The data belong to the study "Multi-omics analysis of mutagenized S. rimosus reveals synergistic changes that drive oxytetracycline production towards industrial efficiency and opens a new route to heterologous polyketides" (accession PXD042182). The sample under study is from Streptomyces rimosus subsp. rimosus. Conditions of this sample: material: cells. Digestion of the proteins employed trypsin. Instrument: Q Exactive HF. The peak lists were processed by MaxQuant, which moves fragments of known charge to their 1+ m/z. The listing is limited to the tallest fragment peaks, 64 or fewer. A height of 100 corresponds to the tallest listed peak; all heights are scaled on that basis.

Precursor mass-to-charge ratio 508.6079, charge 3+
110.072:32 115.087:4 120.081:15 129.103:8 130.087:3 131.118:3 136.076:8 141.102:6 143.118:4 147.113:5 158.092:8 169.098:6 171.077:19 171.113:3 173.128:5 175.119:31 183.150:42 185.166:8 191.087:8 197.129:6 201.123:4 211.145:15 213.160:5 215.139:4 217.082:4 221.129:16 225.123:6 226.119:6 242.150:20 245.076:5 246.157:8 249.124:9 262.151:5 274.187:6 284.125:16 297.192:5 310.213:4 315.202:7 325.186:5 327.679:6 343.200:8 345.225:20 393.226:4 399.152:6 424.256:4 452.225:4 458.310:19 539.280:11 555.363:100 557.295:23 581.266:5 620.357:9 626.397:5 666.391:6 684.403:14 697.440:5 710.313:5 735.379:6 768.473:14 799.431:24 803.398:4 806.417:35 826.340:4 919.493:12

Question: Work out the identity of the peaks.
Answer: 141.10 [PA-CO internal] | 143.12 [VA-CO internal] | 158.09 [y1-NH3] | 169.10 [PA internal] | 171.11 [VA internal] | 173.13 [TV-CO internal] | 175.12 [y1] | 183.15 [PL-CO internal] | 185.17 [LV-CO internal] | 201.12 [TV internal] | 211.15 [PL internal] | 213.16 [LV internal] | 217.08 [DE-CO internal] | 225.12 [b2-NH3] | 242.15 [b2] | 245.08 [DE internal] | 246.16 [y2] | 284.13 [DPA internal] | 310.21 [PLV internal] | 315.20 [a3] | 325.19 [b3-H2O] | 343.20 [b3] | 345.23 [y3] | 399.15 [DPAD internal] | 424.26 [b4-H2O] | 458.31 [y4] | 539.28 [b5-H2O] | 555.36 [y5] | 557.30 [b5] | 666.39 [y6-H2O] | 684.40 [y6] | 799.43 [y7]

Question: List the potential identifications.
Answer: IQTVDPADEPLVAR
How sure: high
Lower-ranked matches: none